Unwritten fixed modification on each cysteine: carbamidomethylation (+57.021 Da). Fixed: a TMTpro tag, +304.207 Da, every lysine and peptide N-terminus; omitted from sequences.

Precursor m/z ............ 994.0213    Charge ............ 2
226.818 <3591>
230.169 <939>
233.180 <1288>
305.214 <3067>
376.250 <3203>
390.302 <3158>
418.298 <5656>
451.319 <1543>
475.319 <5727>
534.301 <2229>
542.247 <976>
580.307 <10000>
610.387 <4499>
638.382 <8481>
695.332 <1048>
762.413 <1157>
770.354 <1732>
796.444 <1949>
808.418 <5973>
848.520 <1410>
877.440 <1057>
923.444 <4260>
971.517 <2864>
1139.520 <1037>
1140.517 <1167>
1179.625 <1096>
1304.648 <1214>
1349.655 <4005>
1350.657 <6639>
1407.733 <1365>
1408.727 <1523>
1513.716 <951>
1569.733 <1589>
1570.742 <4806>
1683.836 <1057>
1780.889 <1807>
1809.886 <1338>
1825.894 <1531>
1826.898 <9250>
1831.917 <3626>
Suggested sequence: LGYPITDDLDIYT[Formyl]R (prob. 0.85)
PTMs: formylation on T13
Monoisotopic mass: 1986.0271 Da
Matched intensity: 55%
Bonds covered: 8 of 13
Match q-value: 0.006
Order not shown by the fragments: P4-I5, T6-D7, I11-R14
Labelled peaks: whole tag at 305.214, a1+ at 390.302, b1+ at 418.298, b2+ at 475.319, internal-PITDD at 542.247, y4+ at 580.307, a3+ at 610.387, b3+ at 638.382, y5+ at 695.332, y6+ at 808.418, b5+ at 848.520, y7+ at 923.444, y9+ at 1139.520, y9+ isotope at 1140.517, b8+ at 1179.625, y11+ at 1349.655, b10+ at 1407.733, b10+ isotope at 1408.727, y13+ at 1569.733

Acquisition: The protease here was trypsin. Measurements were performed with Orbitrap Fusion Lumos as the instrument.